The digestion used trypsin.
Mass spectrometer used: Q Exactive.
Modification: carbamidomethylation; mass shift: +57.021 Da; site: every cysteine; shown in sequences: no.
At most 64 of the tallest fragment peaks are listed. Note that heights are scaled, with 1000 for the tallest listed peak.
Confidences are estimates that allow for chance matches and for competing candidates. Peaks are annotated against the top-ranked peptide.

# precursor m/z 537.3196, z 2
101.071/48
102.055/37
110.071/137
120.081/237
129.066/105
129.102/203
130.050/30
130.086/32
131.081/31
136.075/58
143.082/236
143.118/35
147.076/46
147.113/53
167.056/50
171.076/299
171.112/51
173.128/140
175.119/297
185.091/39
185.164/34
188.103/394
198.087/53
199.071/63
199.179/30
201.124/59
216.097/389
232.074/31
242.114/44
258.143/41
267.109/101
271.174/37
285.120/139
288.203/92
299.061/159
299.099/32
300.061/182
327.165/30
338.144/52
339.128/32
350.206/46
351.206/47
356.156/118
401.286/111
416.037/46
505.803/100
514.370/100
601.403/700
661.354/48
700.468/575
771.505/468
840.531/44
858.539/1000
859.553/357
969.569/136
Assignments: y8 858.539, y5 601.403, y6 700.468, y7 771.505, a2 188.103, b2 216.097, y1 175.119, SI-28 internal 173.128, b3-18 285.120, b4-18 356.156, y3 401.286, y4 514.370, y2 288.203, b2-17 199.071, SI internal 201.124, b2-18 198.087, AV internal 171.112, y8-18 840.531, SAV internal 258.143, y2-17 271.174, AV-28 internal 143.118
Best hit: NTSAVSIILR
Est. probability: 99%
Modified residues: none
Chemical formula: C46H84N14O15
Calculated mass: 1072.6241 Da
Precursor mass error: +0.5 ppm
Matched intensity: 61%
Bond coverage: 8 of 9
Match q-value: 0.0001